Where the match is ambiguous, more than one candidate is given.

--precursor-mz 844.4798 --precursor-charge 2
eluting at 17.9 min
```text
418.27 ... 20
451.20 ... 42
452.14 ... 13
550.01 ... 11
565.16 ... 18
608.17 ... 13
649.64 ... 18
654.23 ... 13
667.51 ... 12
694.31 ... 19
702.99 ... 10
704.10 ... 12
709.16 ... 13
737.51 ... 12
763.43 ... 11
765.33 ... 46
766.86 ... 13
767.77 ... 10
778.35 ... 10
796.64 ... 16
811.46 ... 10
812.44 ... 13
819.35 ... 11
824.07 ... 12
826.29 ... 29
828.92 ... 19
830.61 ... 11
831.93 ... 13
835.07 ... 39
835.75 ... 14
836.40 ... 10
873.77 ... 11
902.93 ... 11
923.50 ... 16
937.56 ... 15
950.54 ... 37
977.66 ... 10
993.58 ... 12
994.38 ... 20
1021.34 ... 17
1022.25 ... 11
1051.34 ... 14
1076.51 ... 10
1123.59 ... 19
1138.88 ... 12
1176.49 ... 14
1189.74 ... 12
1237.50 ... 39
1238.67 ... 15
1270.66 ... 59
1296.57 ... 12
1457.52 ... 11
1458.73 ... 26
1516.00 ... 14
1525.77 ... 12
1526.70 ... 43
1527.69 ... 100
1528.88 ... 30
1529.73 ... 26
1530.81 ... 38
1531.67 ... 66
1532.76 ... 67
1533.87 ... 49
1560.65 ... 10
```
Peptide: (+304.21)-LFEAANASEK(+304.21) [very strong, 99%]
Elemental formula: C61[13C]14H122N18[15N]2O23 | Precursor error: +2.9 ppm | Explained intensity: 33% | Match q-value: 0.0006 | Protein match: Large ribosomal subunit protein mL40 (MRPL28, P36527) | Protein's organism: Saccharomyces cerevisiae
Fragment annotation: 451.20 y1 +K(+304.21) | 667.51 y3 +SE | 923.50 y6 +ANA | 994.38 y7 +A | 1123.59 y8 +E | 1270.66 y9 +F | 418.27 b1 +(+304.21)-L | 565.16 b2 +F | 694.31 b3 +E | 765.33 b4 +A | 836.40 b5 +A | 950.54 b6 +N | 1021.34 b7 +A | 1237.50 b9 +SE | 835.07 precursor-H2O++ | 452.14 y1 isotope | 1022.25 b7 isotope | 1238.67 b9 isotope

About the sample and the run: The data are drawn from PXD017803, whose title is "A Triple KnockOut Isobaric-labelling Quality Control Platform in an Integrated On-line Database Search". The sample analysed here came from Saccharomyces cerevisiae. Protease: trypsin. MS/MS fragmentation: CID. Expect fragment mass errors of up to 0.5 m/z.